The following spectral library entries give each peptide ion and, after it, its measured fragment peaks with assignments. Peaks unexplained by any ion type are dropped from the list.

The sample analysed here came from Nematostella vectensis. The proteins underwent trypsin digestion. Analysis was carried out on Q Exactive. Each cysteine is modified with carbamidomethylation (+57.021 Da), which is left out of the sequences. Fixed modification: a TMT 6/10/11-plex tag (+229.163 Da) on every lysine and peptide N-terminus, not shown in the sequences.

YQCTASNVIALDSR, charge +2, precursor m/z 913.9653
(262.149,10000) (y2), (230.169,4243) (whole tag), (1153.545,2366) (b8), (1054.477,1771) (b7), (393.231,1696) (b1),
(175.118,1372) (y1), (521.290,1117) (b2), (1565.774,1038) (b12), (365.237,1028) (a1), (1266.629,819) (b9),
(1434.694,778) (y13), (1306.636,732) (y12), (853.402,725) (b5), (245.123,710) (y2-NH3), (1146.606,634) (y11),
(782.365,625) (b4), (681.319,568) (b3), (1045.558,531) (y10), (158.092,522) (y1-NH3), (940.433,508) (b6),
(1337.666,503) (b10), (974.521,483) (y9), (835.394,475) (b5-H2O), (561.296,461) (y5), (377.176,413) (y3),
(653.324,403) (a3), (493.295,385) (a2), (674.380,310) (y6), (112.087,300) (imm R-NH3), (1125.549,298) (a8),
(360.149,296) (y3-NH3), (1417.668,289) (y13-NH3), (244.139,272) (y2-H2O), (754.370,268) (a4), (490.259,266) (y4),
(289.094,247) (internal QC), (1026.483,212) (a7), (887.489,208) (y8), (773.448,203) (y7), (185.127,186) (internal IA),
(922.420,177) (b6-H2O), (473.233,174) (y4-NH3), (1036.464,172) (b7-H2O), (1450.746,159) (b11), (825.409,158) (a5),
(136.075,146) (imm Y), (157.108,131) (y1-H2O), (1416.681,128) (y13-H2O), (202.081,123) (internal SN), (157.133,119) (internal IA-CO),
(544.267,110) (y5-NH3), (870.463,105) (y8-NH3)
Confidence: 99%

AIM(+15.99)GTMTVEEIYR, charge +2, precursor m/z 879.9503
(230.169,10000) (whole tag), (301.206,7072) (b1), (386.295,5917) (a2), (175.118,5037) (y1), (414.290,2906) (b2),
(273.211,2851) (a1), (847.949,2027) (p-CH4SO++), (136.075,1906) (imm Y), (497.327,1448) (b3-CH4SO), (580.307,1337) (y4),
(451.264,1239) (y3), (1281.612,1162) (y11-CH4SO), (321.154,1152) (y2-NH3), (887.484,1109) (b7-CH4SO), (1198.575,959) (y10),
(112.087,841) (imm R-NH3), (158.092,801) (y1-NH3), (1244.633,668) (b10-CH4SO), (554.346,576) (b4-CH4SO), (1115.591,555) (b9-CH4SO),
(786.433,535) (b6-CH4SO), (808.418,520) (y6), (104.053,500) (imm M), (655.395,500) (b5-CH4SO), (102.055,443) (imm E),
(1040.504,429) (y8)
Confidence: 99%

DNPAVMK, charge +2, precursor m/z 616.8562
(230.169,10000) (whole tag), (376.274,6409) (y1), (345.195,1381) (b1), (459.238,1006) (b2), (507.314,844) (y2),
(774.471,619) (y5), (627.326,596) (b4), (431.243,536) (a2), (726.395,440) (b5), (606.382,328) (y3),
(556.290,247) (b3), (888.516,200) (y6), (599.334,197) (a4), (857.440,173) (b6), (698.399,161) (a5),
(677.419,155) (y4), (442.210,141) (b2-NH3)
Confidence: 99%